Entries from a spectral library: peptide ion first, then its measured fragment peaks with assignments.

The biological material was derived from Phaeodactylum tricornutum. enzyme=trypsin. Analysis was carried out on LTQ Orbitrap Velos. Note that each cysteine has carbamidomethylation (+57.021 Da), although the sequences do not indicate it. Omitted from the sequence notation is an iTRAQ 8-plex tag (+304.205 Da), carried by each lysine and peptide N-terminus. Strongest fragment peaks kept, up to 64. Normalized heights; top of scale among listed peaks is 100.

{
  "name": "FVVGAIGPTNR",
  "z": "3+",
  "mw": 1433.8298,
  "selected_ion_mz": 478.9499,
  "peak_list": [[157.0970, 2.8, "internal VG"], [157.1330, 1.7], [171.1120, 1.7, "internal IG"], [175.1190, 6.4, "y(1)"], [219.1940, 1.3], [244.1340, 2.6, "y(4)++"], [272.1360, 1.6, "y(2)-NH3"], [276.1750, 2.9], [289.1620, 2.2, "y(2)"], [305.2100, 2.5, "intact tag"], [325.7100, 3.9], [329.1850, 1.2, "y(6)++"], [354.2220, 5.6], [390.2120, 3.4, "y(3)"], [424.2820, 3.8, "a(1)"], [452.2770, 27.6, "b(1)"], [469.2520, 3.2, "y(4)-H2O"], [470.2370, 3.9, "y(4)-NH3"], [487.2620, 57.5, "y(4)"], [517.3050, 1.0], [523.3480, 3.6, "a(2)"], [526.2630, 1.3, "y(5)-H2O"], [527.2560, 3.4, "y(5)-NH3"], [544.2830, 100.0, "y(5)"], [551.3450, 31.4, "b(2)"], [613.4730, 1.3], [650.4130, 8.3, "b(3)"], [657.3660, 14.8, "y(6)"], [707.4350, 22.4, "b(4)"], [728.4010, 2.0, "y(7)"], [750.4780, 4.7, "a(5)"], [751.4930, 2.2], [778.4720, 26.2, "b(5)"], [785.4250, 10.9, "y(8)"], [786.4300, 11.7], [884.4930, 2.1, "y(9)"], [885.4930, 2.4], [891.5540, 3.4, "b(6)"], [948.5760, 5.1, "b(7)"], [1079.0900, 1.0], [1380.6790, 1.1]]
}
Estimated confidence: firm

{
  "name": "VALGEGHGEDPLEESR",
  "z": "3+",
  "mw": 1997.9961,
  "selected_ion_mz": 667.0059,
  "peak_list": [[102.0550, 4.6, "imm(E)"], [110.0710, 52.3, "imm(H)"], [141.0940, 5.6], [143.1010, 4.5], [145.1080, 5.2], [147.1090, 5.7], [157.0970, 7.1], [158.0810, 8.3], [159.1040, 8.1], [160.0880, 4.8], [161.1100, 14.7], [162.0940, 7.8], [163.0980, 8.3], [167.0930, 7.8, "internal GH-CO"], [175.1190, 10.5, "y(1)"], [195.0870, 8.6, "internal GH"], [201.1840, 9.6], [203.1840, 3.7], [219.1940, 9.8], [221.1940, 6.0], [223.2000, 4.1], [262.1510, 20.5, "y(2)"], [305.2090, 14.7], [322.2370, 4.1], [323.2190, 10.1], [365.6900, 3.7, "y(6)++"], [391.1930, 7.5, "y(3)"], [393.2890, 4.6], [404.2780, 24.7, "b(1)"], [439.1550, 4.3, "internal HGED"], [451.3130, 6.3], [470.7780, 30.8], [475.3150, 23.5, "b(2)"], [484.7750, 19.7, "b(7)++"], [513.2860, 15.2, "b(8)++"], [520.2380, 4.5, "y(4)"], [534.3790, 5.0], [563.8070, 4.5], [577.8060, 13.3, "b(9)++"], [584.7650, 20.5, "y(10)++"], [588.3990, 13.1, "b(3)"], [595.7610, 5.2], [602.2930, 3.4], [613.2760, 9.9, "y(11)++"], [626.3160, 8.3, "b(10)-H2O++"], [635.3210, 49.7, "b(10)++"], [645.4230, 8.5, "b(4)"], [649.3630, 3.9], [661.0020, 20.9, "precursor-H2O+++"], [706.3070, 7.1, "y(13)++"], [730.3730, 100.0, "y(6)"], [740.3920, 3.3, "b(12)++"], [762.8490, 3.9, "y(14)++"], [774.4640, 18.7, "b(5)"], [798.3680, 6.5, "y(15)++"], [805.4020, 3.9], [831.4840, 39.9, "b(6)"], [845.4000, 14.7, "y(7)"], [847.9010, 8.1], [866.3610, 3.6], [869.4400, 3.4, "b(14)++"], [974.4440, 11.0, "y(8)"], [1031.4640, 55.2, "y(9)"], [1225.5450, 4.3, "y(11)"]]
}
Estimated confidence: firm

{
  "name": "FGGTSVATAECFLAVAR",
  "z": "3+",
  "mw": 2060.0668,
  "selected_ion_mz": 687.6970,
  "peak_list": [[102.0550, 15.4, "imm(E)"], [110.0710, 17.0], [129.1020, 20.4], [133.0430, 16.6, "imm(C(cam))"], [136.0760, 32.0], [143.0810, 15.1], [155.0810, 11.9, "internal AT-H2O"], [157.0970, 11.5], [173.0920, 25.8, "internal AT"], [174.0550, 10.1], [175.1190, 35.2, "y(1)"], [183.1500, 13.2], [201.0870, 17.1, "internal AE"], [201.1830, 16.8], [214.1190, 17.3], [219.1950, 19.3], [246.1560, 25.1, "y(2)"], [302.1350, 14.9, "internal TAE"], [305.2090, 21.1], [345.2250, 24.9, "y(3)"], [359.6940, 51.5], [368.6990, 37.8], [412.3210, 14.2], [416.2610, 46.2, "y(4)"], [418.2330, 27.7], [418.2940, 24.6], [430.3310, 19.1], [451.3170, 23.0], [452.2800, 26.9, "b(1)"], [462.7560, 12.9], [504.2770, 20.2], [513.2800, 16.8], [520.3280, 10.6], [525.7960, 22.3], [529.3470, 50.4, "y(5)"], [539.7920, 20.7], [548.3140, 10.9, "b(3)-H2O"], [561.3740, 11.9], [566.3210, 13.6, "b(3)"], [579.3830, 31.4], [583.3650, 46.6], [597.3930, 24.1], [649.3550, 15.1, "b(4)-H2O"], [667.3680, 39.9, "b(4)"], [676.4150, 58.7, "y(6)"], [708.4140, 19.0], [736.3910, 62.0, "b(5)-H2O"], [754.4010, 83.2, "b(5)"], [800.4520, 11.4], [830.4280, 29.2], [835.4600, 22.4, "b(6)-H2O"], [836.4450, 90.5, "y(7)"], [853.4680, 46.2, "b(6)"], [924.5080, 44.2, "b(7)"], [929.5040, 14.3], [930.4880, 10.6], [965.4870, 100.0, "y(8)"], [1007.5440, 24.3, "b(8)-H2O"], [1025.5490, 17.0, "b(8)"], [1030.5420, 16.1], [1036.5220, 59.4, "y(9)"], [1137.5740, 53.9, "y(10)"], [1208.6100, 39.6, "y(11)"], [1225.6310, 11.2, "b(10)"]]
}
Estimated confidence: firm

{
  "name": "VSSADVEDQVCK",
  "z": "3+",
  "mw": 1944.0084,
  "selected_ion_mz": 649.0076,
  "peak_list": [[102.0550, 10.9, "imm(E)"], [133.0430, 7.0, "imm(C(cam))"], [133.0610, 7.4], [141.0940, 4.1], [143.1000, 6.0], [145.1090, 6.5], [147.1100, 5.3], [157.0970, 9.9], [158.0810, 8.6], [159.1040, 7.7], [160.0880, 5.7], [161.1110, 9.2], [162.0950, 7.1], [162.1140, 13.1], [163.0980, 9.3], [183.1130, 3.0], [187.1080, 4.7], [201.1830, 11.9], [203.1840, 6.5], [219.1940, 19.4], [221.1940, 11.0], [227.0660, 8.1, "internal ED-H2O"], [229.1180, 4.9, "internal VE"], [244.0930, 18.9, "internal DQ"], [245.0770, 4.7, "internal ED"], [262.1030, 3.8], [288.2020, 3.4], [305.2100, 11.6, "intact tag"], [306.1770, 17.8, "y(2)++"], [316.1880, 3.3], [344.1450, 6.0, "internal DVE"], [355.1250, 5.4, "internal EDQ-H2O"], [355.7110, 3.9, "y(3)++"], [361.1360, 7.7, "internal SSAD"], [373.1370, 4.6, "internal EDQ"], [382.7070, 10.3], [391.1570, 3.4], [393.1620, 5.3], [404.2790, 35.7, "b(1)"], [410.7350, 2.9], [432.2420, 7.7], [451.3160, 36.0, "y(1)"], [491.3110, 9.1, "b(2)"], [496.7640, 3.3], [560.3340, 3.5, "b(3)-H2O"], [578.3440, 8.0, "b(3)"], [594.3220, 2.9, "y(2)-NH3"], [610.3430, 4.3], [611.3460, 100.0, "y(2)"], [613.3450, 2.9], [617.3400, 6.2], [631.3700, 3.4, "b(4)-H2O"], [710.4150, 29.1, "y(3)"], [763.4070, 3.6], [764.4070, 99.6, "b(5)"], [821.4480, 7.7, "y(4)-NH3"], [835.4810, 3.1, "a(6)"], [838.4730, 4.8, "y(4)"], [863.4750, 39.4, "b(6)"], [953.5020, 8.0, "y(5)"], [992.5180, 23.1, "b(7)"], [1082.5460, 3.4, "y(6)"], [1107.5460, 21.8, "b(8)"], [1235.6060, 15.4, "b(9)"]]
}
Estimated confidence: firm

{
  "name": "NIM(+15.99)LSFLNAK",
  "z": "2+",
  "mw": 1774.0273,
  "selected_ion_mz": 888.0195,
  "peak_list": [[136.0760, 4.4], [139.0870, 8.0], [141.0940, 14.3], [143.1010, 14.5], [145.1080, 17.3], [147.1090, 13.7], [149.1170, 6.3], [157.0970, 6.9], [158.0820, 4.4], [159.1040, 7.0], [161.1110, 8.9], [163.1110, 6.9], [165.1180, 5.9], [175.1190, 9.1], [188.1110, 4.3], [200.1380, 3.7], [201.1840, 59.2], [203.1840, 21.9], [205.1900, 16.7], [219.1940, 38.2], [221.1940, 15.2], [223.2000, 9.1], [228.1350, 6.0], [233.1320, 4.2], [305.2090, 21.3, "intact tag"], [375.1710, 3.6], [376.2470, 4.5], [391.2590, 10.7, "a(1)"], [418.2540, 6.3], [418.2890, 6.7], [419.2530, 100.0, "b(1)"], [451.3160, 26.7, "y(1)"], [503.3450, 3.6], [504.3430, 33.7, "a(2)"], [522.3540, 17.2, "y(2)"], [532.3370, 34.5, "b(2)"], [533.3320, 4.1], [615.3740, 31.9, "b(3)-CH4SO"], [636.3980, 14.0, "y(3)"], [679.3730, 18.7, "b(3)"], [700.4690, 5.0], [728.4570, 13.1, "b(4)-CH4SO"], [729.4710, 3.9], [739.9330, 6.0], [740.4440, 5.0], [749.4810, 8.1, "y(4)"], [792.4590, 8.0, "b(4)"], [797.4800, 8.3], [815.4930, 10.3, "b(5)-CH4SO"], [856.0180, 4.0, "precursor-CH4SO++"], [879.4840, 7.0, "b(5)"], [896.5500, 6.1, "y(5)"], [944.5450, 5.9], [962.5560, 8.5, "b(6)-CH4SO"], [983.5850, 7.7, "y(6)"], [1026.5520, 4.6, "b(6)"], [1037.5870, 3.9], [1075.6410, 5.9, "b(7)-CH4SO"], [1096.6479, 4.5, "y(7)"], [1179.7090, 6.4], [1189.6820, 7.7, "b(8)-CH4SO"], [1260.7061, 5.7], [1389.8030, 4.5], [1406.8280, 9.8]]
}
Estimated confidence: firm

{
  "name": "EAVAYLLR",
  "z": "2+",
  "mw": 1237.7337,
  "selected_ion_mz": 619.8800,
  "peak_list": [[136.0760, 20.7, "imm(Y)"], [143.1030, 9.9], [145.1090, 13.6], [175.1190, 38.0, "y(1)"], [219.1940, 24.0], [221.1960, 12.3], [271.1760, 13.9, "y(2)-NH3"], [276.1650, 10.4], [305.2090, 28.5], [317.6780, 28.5], [318.6870, 9.9], [383.7290, 9.9], [410.7480, 16.9], [418.2910, 15.1], [429.7700, 28.7], [434.2540, 43.0, "b(1)"], [451.3150, 47.9], [452.3280, 9.9], [464.2810, 14.9], [476.2720, 10.2], [487.7900, 19.0], [492.7950, 21.3], [505.2820, 16.9], [508.3520, 9.9], [564.3990, 15.2], [578.3260, 11.9], [579.3380, 15.5], [579.8250, 12.7], [589.2920, 9.8], [604.3570, 16.0, "b(3)"], [611.3720, 11.6], [615.3440, 23.4], [615.5950, 11.5], [635.3820, 14.1, "y(5)"], [636.3670, 10.8], [652.3560, 37.2], [708.4050, 23.0], [717.3560, 12.1], [727.3980, 28.3], [734.4730, 13.1], [759.4560, 18.0], [762.9210, 30.6], [765.4320, 15.6], [793.4630, 18.8], [805.4940, 40.6, "y(7)"], [811.4570, 11.1], [811.9460, 17.8], [812.4230, 11.8], [820.4470, 48.7, "b(5)-H2O"], [838.4610, 10.2, "b(5)"], [933.4400, 10.4], [934.5400, 100.0], [936.5240, 11.1], [951.5480, 18.0, "b(6)"], [1017.5530, 11.4], [1020.5670, 16.9], [1064.6310, 25.5, "b(7)"], [1090.6460, 11.5], [1092.6379, 12.6], [1094.6440, 14.5], [1096.6470, 18.0], [1097.6689, 10.0], [1098.6010, 11.3], [1121.6350, 12.4]]
}
Estimated confidence: good